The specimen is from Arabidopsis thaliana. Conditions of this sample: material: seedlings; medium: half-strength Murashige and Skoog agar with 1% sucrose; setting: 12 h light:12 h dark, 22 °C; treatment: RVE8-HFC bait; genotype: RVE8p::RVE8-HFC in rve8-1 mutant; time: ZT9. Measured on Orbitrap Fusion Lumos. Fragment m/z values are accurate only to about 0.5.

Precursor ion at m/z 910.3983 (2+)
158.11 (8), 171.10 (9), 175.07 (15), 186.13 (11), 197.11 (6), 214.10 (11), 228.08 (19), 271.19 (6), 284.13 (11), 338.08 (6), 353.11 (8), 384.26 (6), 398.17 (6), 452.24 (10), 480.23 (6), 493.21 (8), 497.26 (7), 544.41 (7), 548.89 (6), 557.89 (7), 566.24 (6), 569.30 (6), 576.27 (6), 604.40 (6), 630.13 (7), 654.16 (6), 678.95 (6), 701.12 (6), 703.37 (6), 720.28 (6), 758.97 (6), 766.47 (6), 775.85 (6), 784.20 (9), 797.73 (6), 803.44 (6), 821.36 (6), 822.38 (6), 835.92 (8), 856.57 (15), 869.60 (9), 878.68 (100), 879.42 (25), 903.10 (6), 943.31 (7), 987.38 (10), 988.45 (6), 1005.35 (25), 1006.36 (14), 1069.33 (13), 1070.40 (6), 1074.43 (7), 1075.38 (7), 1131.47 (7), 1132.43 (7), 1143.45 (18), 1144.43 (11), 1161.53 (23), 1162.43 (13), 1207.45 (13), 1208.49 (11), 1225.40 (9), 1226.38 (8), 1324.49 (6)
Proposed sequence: no confident match